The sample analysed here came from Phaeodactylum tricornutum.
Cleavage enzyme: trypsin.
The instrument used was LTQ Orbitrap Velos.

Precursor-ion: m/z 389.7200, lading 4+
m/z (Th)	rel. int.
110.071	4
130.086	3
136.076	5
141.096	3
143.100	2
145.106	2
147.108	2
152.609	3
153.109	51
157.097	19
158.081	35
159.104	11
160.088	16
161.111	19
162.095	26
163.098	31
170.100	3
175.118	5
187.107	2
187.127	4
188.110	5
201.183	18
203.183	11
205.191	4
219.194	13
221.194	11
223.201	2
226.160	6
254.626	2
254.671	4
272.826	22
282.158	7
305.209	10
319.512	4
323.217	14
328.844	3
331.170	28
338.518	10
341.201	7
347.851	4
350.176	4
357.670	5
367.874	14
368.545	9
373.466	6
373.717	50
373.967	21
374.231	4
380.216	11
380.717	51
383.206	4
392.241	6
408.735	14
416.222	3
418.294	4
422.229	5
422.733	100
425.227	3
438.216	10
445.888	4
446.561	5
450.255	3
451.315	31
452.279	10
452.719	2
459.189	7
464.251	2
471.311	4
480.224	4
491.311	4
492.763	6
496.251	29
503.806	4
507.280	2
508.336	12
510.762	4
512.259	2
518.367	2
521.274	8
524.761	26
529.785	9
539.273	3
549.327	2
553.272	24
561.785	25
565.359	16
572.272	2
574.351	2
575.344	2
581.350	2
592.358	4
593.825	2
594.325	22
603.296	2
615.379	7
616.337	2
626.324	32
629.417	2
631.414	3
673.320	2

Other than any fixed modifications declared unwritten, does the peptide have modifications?
Yes. Modification entry: an iTRAQ 8-plex tag on the N-terminus, oxidation on M5 and an iTRAQ 8-plex tag on K8.

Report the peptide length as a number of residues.
Length: 8 residues.

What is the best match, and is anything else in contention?
1) [+304.2054]-GRYYM[+15.9949]GGK[+304.2054], fairly high

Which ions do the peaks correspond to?
136.076 = imm Y, 226.160 = y1²⁺, 254.671 = y2²⁺, 305.209 = whole tag, 341.201 = b3²⁺, 373.717 = prec-CH4SO⁴⁺, 373.967 = prec-CH4SO⁴⁺ iso1, 422.733 = b4²⁺, 451.315 = y1, 491.311 = y2-NH3, 496.251 = b5²⁺, 508.336 = y2, 524.761 = b6²⁺, 553.272 = b7²⁺, 565.359 = y3

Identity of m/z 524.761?
The signal at m/z 524.761 corresponds to b6²⁺, namely the first 6 residues (GRYYMG), charge 2+.